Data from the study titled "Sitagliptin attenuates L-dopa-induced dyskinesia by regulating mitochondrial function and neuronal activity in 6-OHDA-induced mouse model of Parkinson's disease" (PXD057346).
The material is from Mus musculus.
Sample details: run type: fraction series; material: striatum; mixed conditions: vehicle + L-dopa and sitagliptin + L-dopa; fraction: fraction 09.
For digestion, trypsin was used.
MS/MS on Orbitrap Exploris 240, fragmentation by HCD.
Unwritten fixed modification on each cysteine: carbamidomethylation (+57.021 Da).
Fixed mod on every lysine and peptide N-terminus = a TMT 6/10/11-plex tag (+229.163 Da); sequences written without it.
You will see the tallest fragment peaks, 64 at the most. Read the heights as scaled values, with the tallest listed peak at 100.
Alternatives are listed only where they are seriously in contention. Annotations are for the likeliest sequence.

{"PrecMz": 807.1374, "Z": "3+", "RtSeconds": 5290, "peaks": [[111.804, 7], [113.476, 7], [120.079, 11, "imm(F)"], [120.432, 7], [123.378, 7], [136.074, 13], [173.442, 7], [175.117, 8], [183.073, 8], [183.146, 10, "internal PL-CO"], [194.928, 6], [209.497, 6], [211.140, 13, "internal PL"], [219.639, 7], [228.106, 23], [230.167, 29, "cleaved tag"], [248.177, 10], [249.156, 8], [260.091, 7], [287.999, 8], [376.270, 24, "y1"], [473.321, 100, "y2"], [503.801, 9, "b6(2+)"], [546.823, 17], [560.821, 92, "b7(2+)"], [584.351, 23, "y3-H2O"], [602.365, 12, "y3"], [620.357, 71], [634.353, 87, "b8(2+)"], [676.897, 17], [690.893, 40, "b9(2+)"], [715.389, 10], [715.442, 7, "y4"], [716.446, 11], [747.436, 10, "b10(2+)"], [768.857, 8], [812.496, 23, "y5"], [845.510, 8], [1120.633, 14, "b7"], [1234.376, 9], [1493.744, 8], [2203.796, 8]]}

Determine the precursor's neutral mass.
M = (m/z − 1.00728) × 3 = 2418.390 Da.

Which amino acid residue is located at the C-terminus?
K, lysine.

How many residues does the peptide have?
Its length is 16 residues.

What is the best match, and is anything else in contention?
GKFSAGNFLINPLEPK
Confidence: high, 99%
Runners-up: none close

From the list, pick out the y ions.
y1, y2, y3, y4 and y5.

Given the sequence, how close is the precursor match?
Theoretical m/z = 807.1487, thus error = -14.0 ppm.

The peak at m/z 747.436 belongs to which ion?
The ion b10(2+) accounts for m/z 747.436: the first 10 residues (GKFSAGNFLI), charge 2+.

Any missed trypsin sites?
Yes, 1; the enzyme did not cut after K2.